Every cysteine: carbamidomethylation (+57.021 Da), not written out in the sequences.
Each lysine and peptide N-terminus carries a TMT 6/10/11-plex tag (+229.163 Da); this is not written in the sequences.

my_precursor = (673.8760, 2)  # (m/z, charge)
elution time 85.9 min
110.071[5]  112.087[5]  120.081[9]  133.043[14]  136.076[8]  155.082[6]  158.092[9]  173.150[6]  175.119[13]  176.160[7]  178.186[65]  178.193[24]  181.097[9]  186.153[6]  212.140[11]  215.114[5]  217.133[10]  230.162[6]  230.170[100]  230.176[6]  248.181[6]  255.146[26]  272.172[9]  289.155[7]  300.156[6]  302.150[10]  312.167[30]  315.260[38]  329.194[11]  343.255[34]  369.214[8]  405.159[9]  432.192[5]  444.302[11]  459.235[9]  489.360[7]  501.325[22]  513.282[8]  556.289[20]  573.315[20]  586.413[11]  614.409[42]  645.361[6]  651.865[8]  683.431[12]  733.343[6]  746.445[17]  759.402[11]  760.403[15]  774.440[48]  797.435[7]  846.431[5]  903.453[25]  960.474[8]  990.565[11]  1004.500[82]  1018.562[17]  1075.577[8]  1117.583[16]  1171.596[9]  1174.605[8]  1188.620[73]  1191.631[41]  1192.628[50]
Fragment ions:
175.119	y(1) +R
272.172	y(2) +P
329.194	y(3) +G
573.315	y(5) +PF
733.343	y(6) +C
846.431	y(7) +L
903.453	y(8) +G
1004.500	y(9) +T
343.255	b(1) +I
444.302	b(2) +T
501.325	b(3) +G
614.409	b(4) +L
774.440	b(5) +C
1018.562	b(7) +PF
1075.577	b(8) +G
158.092	y(1)-NH3
255.146	y(2)-NH3
312.167	y(3)-NH3
459.235	y(4)-NH3
556.289	y(5)-NH3
315.260	a(1)
586.413	a(4)
746.445	a(5)
990.565	a(7)
155.082	internal GP
302.150	internal PFG
405.159	internal CPF
432.192	internal TGLC
112.087	R-NH3 immonium
120.081	F immonium
133.043	C(cam) immonium
230.170	cleaved tag
Peptide: ITGLCPFGPR
Match confidence: confident
Mods: only the fixed ones; Molecular formula: C58[13C]4H100N15[15N]O15S; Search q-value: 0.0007; Protein: E3 ubiquitin-protein ligase TRIM56 (TRIM56, Q9BRZ2); Location: 510-519; Order not fixed by the main ion series: P6-F7

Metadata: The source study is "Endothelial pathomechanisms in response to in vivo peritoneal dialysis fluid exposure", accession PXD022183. Sampled organism(s): Homo sapiens. Digest: trypsin. The instrument was Q Exactive, and the fragmentation method was HCD.